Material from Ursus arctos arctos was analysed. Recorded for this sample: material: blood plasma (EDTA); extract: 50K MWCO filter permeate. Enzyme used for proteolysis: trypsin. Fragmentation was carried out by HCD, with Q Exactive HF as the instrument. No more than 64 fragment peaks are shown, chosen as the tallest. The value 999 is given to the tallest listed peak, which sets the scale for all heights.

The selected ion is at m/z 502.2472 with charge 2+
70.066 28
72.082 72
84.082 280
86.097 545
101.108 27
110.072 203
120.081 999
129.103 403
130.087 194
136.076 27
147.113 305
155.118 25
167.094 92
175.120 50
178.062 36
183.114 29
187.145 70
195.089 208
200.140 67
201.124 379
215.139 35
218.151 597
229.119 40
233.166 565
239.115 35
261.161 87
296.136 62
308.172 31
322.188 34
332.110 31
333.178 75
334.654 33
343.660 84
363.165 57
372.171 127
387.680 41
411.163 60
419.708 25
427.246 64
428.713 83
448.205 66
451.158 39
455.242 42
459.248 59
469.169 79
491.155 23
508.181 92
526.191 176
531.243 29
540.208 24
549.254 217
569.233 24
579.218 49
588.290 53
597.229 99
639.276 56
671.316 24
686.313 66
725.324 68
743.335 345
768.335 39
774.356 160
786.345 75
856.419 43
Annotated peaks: 120.081: imm. F, 218.151: y2, 233.166: a2, 86.097: imm. L/I, 129.103: y1-H2O, 201.124: y2-NH3, 743.335: y7, 147.113: y1, 84.082: imm. K-NH3, 549.254: y5, 195.089: int. GH, 110.072: imm. H, 130.087: y1-NH3, 372.171: y7++, 167.094: int. GH-CO, 261.161: b2, 343.660: y6++, 428.713: y8++, 469.169: int. HTDD, 786.345: b7, 333.178: y3, 725.324: y7-H2O, 200.140: y2-H2O, 448.205: y4, 686.313: y6, 427.246: a4, 296.136: int. GHT, 411.163: int. GHTD, 363.165: y7-H2O++, 856.419: y8, 455.242: b4, 768.335: b7-H2O, 239.115: int. HT, 334.654: y6-H2O++, 332.110: int. TDD, 308.172: int. LGH, 531.243: y5-H2O, 101.108: imm. K, 419.708: y8-H2O++, 671.316: b6
Rank 1: FLGHTDDAK
Estimated confidence: confident
Molecular formula: C44H66N12O15; Theoretical neutral mass: 1002.4771 Da; Precursor error: +2.8 ppm; Bonds covered: 8 of 8; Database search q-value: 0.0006; Neutral mass: 1002.480 Da; Cleavage: one end was not made by the enzyme